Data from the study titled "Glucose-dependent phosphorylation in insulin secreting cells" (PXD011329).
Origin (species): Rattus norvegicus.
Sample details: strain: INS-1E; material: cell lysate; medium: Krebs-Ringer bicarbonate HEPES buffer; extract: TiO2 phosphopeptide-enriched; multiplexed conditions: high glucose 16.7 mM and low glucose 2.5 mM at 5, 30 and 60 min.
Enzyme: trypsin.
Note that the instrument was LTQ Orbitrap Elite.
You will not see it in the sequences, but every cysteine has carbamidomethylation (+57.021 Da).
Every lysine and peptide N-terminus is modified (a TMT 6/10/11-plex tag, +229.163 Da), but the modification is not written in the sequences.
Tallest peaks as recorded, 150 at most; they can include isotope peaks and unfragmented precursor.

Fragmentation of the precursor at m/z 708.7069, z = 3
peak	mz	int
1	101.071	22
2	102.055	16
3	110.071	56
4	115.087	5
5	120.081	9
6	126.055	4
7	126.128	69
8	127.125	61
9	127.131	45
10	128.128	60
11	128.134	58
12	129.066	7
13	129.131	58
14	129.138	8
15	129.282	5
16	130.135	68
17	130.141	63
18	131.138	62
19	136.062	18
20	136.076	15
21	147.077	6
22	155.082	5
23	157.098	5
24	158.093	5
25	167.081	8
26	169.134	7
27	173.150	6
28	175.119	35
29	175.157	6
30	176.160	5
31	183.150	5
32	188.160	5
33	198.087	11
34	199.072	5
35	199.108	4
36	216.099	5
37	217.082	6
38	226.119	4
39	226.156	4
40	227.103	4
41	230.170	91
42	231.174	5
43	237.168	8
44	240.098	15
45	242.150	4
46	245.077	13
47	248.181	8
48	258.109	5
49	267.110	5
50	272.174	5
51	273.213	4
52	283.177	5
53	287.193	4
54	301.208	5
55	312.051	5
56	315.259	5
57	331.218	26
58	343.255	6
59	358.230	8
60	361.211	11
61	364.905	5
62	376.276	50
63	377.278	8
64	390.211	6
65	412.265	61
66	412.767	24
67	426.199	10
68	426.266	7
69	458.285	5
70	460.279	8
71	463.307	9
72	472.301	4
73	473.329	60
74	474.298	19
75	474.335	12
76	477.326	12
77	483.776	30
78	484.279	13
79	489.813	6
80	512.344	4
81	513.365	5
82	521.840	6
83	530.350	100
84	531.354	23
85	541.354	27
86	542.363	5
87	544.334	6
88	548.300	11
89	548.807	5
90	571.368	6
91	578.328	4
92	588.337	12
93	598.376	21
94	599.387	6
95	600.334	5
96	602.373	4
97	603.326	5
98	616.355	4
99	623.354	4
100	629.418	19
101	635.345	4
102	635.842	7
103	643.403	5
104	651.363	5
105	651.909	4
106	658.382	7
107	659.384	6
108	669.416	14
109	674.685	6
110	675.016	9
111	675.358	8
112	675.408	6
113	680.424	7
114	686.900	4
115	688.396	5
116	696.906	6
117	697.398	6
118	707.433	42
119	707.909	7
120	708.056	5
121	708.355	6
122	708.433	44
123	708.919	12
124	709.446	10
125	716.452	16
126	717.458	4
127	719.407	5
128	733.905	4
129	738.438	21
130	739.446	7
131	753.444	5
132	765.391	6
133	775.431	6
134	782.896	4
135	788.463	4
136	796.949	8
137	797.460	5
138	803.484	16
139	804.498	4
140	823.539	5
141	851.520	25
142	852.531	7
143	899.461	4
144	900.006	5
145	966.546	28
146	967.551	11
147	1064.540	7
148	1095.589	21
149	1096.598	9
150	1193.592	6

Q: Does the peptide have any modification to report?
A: Yes, record phosphorylation on S6.

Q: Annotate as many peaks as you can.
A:
| m/z | ion |
|---|---|
| 101.07 | immonium Q |
| 102.06 | immonium E |
| 126.13 | reporter |
| 127.13 | reporter |
| 127.13 | reporter |
| 128.13 | reporter |
| 128.13 | reporter |
| 129.13 | reporter |
| 129.14 | reporter |
| 130.14 | reporter |
| 130.14 | reporter |
| 131.14 | reporter |
| 230.17 | intact tag |
| 231.17 | intact tag iso1 |
| 237.17 | y2^2 |
| 242.15 | internal LGA |
| 331.22 | b1 |
| 376.28 | y1 |
| 377.28 | y1 iso1 |
| 473.33 | y2 |
| 474.34 | y2 iso1 |
| 513.37 | a3 |
| 530.35 | y3 |
| 531.35 | y3 iso1 |
| 541.35 | b3 |
| 598.38 | b4 |
| 629.42 | y4 |
| 635.84 | y10-18^2 |
| 669.42 | b5 |
| 716.45 | y5 |
| 717.46 | y5 iso1 |
| 738.44 | b6-98 |
| 739.45 | b6-98 iso1 |
| 803.48 | y6 |
| 851.52 | b7-98 |
| 852.53 | b7-98 iso1 |
| 966.55 | b8-98 |
| 967.55 | b8-98 iso1 |
| 1095.59 | b9-98 |
| 1096.60 | b9-98 iso1 |

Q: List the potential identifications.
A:
* TPLGAS(+79.97)LDEQSSVGPK - almost certain, 99%

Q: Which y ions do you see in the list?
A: y1, y2, y3, y4, y5 and y6.

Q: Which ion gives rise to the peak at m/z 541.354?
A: The peak at m/z 541.354 comes from b3, that is, the first 3 residues (TPL), charge 1+.

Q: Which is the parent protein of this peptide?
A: Sperm specific antigen 2 (Predicted) (Itprid2, A6HML6), residues 85 to 100.